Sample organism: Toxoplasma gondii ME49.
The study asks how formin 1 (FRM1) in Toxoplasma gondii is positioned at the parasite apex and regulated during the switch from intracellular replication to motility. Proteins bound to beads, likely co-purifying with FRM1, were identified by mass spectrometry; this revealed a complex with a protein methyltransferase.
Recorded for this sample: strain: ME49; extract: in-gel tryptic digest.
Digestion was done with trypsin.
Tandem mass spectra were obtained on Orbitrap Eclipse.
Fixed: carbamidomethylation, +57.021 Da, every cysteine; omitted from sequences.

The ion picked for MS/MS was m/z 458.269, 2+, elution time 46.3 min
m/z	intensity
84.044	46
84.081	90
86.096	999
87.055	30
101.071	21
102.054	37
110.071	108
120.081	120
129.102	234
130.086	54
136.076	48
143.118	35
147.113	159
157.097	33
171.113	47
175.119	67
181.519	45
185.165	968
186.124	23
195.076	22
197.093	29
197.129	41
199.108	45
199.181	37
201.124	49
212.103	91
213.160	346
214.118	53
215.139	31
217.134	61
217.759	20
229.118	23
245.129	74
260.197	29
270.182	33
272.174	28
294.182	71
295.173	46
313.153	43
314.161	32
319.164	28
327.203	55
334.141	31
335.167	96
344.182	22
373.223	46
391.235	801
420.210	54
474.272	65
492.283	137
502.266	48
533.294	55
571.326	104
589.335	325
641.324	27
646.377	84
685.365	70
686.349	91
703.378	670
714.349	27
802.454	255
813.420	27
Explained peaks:
147.113 y1 +K
294.182 y2 +F
391.235 y3 +P
492.283 y4 +T
589.335 y5 +P
295.173 y5++
703.378 y6 +N
802.454 y7 +V
213.160 b2 +LV
327.203 b3 +N
129.102 y1-H2O
130.086 y1-NH3
373.223 y3-H2O
474.272 y4-H2O
571.326 y5-H2O
685.365 y6-H2O
686.349 y6-NH3
185.165 a2
171.113 internal-PT-CO
186.124 internal-VN-CO
199.108 internal-PT
212.103 internal-NP
214.118 internal-VN
217.134 internal-PF-CO
245.129 internal-PF
313.153 internal-NPT
84.081 imm(K-NH3)
86.096 imm(L/I)
87.055 imm(N)
120.081 imm(F)
Best match: LVNPTPFK [secure]
Mods: none
Chemical formula: C44H70N10O11
Theoretical neutral mass: 914.5226 Da
Bonds covered: 7 of 7
Protein's organism: Toxoplasma gondii
Order taken from the database: none